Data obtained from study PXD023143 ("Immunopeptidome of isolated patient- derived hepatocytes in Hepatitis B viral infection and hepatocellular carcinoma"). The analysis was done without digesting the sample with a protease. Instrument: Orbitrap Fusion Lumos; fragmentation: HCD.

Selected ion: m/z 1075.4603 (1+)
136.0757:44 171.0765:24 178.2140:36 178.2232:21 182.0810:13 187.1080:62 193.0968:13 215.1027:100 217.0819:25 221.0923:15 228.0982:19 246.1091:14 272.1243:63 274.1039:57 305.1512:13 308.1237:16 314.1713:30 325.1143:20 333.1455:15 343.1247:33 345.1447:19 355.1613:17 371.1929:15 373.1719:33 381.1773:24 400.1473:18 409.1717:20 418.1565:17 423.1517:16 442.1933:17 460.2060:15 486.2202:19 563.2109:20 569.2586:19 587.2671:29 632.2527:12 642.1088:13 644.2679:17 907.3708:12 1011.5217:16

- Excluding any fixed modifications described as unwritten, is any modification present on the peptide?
  The answer is no.

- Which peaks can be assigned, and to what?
  b_2 (215.1027), internal VGD (272.1243), a_2 (187.1080), internal GDT (274.1039), imm Y (136.0757), internal VGDT (373.1719), b_3 (314.1713), b_6 (587.2671), internal TSGY (409.1717), b_6-H2O (569.2586), b_5 (486.2202), internal TSG-H2O (228.0982), y_2 (345.1447), internal SGY (308.1237), b_4 (371.1929), internal TSG (246.1091), y_1 (182.0810)

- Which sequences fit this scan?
  1. DVVGDTSGYY, 0.99

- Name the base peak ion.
  m/z 215.1027 is labelled b_2, which refers to the first 2 residues (DV), charge 1+.